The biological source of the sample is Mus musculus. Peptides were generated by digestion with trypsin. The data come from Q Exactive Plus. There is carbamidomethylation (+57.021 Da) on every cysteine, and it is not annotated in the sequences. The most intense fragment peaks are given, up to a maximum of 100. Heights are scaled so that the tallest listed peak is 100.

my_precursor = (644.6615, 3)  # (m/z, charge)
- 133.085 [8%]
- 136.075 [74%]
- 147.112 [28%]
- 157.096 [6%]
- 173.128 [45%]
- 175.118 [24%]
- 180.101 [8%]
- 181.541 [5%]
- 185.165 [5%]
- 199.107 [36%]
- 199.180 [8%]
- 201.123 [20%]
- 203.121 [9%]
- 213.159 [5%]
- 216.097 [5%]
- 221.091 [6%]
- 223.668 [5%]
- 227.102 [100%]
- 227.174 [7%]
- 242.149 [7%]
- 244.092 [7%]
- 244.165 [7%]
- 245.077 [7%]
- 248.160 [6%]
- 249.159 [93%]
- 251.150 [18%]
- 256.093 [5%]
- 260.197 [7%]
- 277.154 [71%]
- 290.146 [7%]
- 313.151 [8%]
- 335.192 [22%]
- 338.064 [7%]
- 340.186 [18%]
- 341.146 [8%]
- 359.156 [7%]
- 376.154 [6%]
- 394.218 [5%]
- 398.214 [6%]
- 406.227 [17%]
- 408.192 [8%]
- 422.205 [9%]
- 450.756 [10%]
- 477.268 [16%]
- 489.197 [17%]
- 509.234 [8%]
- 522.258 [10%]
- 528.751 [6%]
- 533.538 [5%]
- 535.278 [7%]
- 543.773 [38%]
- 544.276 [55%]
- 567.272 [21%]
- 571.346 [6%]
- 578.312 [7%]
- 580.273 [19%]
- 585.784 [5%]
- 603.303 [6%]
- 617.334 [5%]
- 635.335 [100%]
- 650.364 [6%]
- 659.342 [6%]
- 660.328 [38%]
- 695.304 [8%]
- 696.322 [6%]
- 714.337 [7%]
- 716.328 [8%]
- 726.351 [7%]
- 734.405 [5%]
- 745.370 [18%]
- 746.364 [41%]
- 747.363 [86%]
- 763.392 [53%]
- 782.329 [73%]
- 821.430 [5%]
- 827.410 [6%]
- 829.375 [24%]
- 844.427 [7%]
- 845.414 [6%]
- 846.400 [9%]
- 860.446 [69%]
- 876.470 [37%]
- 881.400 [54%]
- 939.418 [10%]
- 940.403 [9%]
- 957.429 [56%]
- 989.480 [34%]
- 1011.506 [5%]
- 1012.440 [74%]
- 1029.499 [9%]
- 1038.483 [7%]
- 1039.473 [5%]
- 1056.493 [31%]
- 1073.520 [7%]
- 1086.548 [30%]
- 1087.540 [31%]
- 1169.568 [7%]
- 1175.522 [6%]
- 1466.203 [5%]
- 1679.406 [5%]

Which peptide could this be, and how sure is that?
(-17.03)-QTKPEFDQVLQGTAASTK
Estimated probability: 99%

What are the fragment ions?
147.112 y1+, 248.160 y2+, 335.192 y3+, 406.227 y4+, 477.268 y5+, 489.197 internal PEFD, 528.751 b9++, 567.272 b5+, 578.312 y6+, 635.335 y7+, 696.322 b6-H2O+, 714.337 b6+, 745.370 y8-H2O+, 746.364 y8-NH3+, 763.392 y8+, 829.375 b7+, 860.446 y16++, 876.470 y9+, 939.418 b8-H2O+, 940.403 b8-NH3+, 957.429 b8+, 1038.483 b9-H2O+, 1039.473 b9-NH3+, 1056.493 b9+, 1169.568 b10+

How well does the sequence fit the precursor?
We calculate m/z 644.6618, so the error is -0.5 ppm.

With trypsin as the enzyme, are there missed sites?
Zero missed sites.

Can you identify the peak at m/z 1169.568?
At m/z 1169.568 the ion is b10+, which denotes the first 10 residues (QTKPEFDQVL), charge 1+.